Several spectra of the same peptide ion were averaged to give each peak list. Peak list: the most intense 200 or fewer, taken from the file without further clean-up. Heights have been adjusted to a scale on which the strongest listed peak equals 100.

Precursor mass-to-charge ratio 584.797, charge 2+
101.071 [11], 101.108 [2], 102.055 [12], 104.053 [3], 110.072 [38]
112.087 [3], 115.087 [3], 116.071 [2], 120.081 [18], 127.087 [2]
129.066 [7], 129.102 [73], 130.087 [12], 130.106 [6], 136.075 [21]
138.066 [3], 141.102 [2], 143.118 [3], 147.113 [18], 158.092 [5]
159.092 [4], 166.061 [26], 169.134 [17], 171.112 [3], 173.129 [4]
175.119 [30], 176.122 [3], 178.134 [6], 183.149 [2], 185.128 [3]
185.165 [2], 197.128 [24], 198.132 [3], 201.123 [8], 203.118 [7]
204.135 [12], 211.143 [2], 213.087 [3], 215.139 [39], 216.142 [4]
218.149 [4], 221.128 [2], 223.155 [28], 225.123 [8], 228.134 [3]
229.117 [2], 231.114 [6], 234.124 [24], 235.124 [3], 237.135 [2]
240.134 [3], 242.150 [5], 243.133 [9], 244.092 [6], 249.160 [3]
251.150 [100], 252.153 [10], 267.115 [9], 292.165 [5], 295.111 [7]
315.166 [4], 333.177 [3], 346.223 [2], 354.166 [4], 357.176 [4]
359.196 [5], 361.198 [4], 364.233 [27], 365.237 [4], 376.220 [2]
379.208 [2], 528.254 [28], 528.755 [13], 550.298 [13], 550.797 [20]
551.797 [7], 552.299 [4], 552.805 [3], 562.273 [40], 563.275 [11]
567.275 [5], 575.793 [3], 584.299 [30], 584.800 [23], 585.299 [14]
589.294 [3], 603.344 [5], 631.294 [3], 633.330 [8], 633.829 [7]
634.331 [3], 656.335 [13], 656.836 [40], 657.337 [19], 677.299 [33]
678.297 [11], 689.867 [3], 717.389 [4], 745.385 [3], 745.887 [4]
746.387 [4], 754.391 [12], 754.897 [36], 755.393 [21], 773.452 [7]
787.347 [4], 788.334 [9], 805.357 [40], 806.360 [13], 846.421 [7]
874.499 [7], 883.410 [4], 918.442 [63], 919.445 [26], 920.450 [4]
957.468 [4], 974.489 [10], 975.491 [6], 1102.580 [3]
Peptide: LHLQN[+0.9840]GGSWR
ID confidence: confident
Chemical formula: C51H77N17O15 | Theoretical neutral mass: 1167.5785 Da | Intensity explained: 43% | Taxon: Escherichia coli | Order taken from the database: G6-S8
Peak identities: immonium Q at 101.071, immonium H at 110.072, immonium R-NH3 at 112.087, y1-NH3 at 158.092, immonium W at 159.092, y1 at 175.119, y1 isotope at 176.122, a2 at 223.155, b2 at 251.150, b2 isotope at 252.153, b3-H2O at 346.223, internal LQN[+0.9840] at 357.176, y2 at 361.198, b3 at 364.233, b3 isotope at 365.237, internal HLQ at 379.208, y9^2 at 528.254, y9^2 isotope at 528.755, y5 at 562.273, y5 isotope at 563.275, precursor-H2O^2 at 575.793, precursor^2 at 584.800, precursor^2 isotope at 585.299, y6 at 677.299, y6 isotope at 678.297, y7-H2O at 787.347, y7-NH3 at 788.334, y7 at 805.357, y7 isotope at 806.360, y8 at 918.442, y8 isotope at 919.445, y8 2nd isotope at 920.450

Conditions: The sample was obtained from Escherichia coli. Fragmentation used: HCD.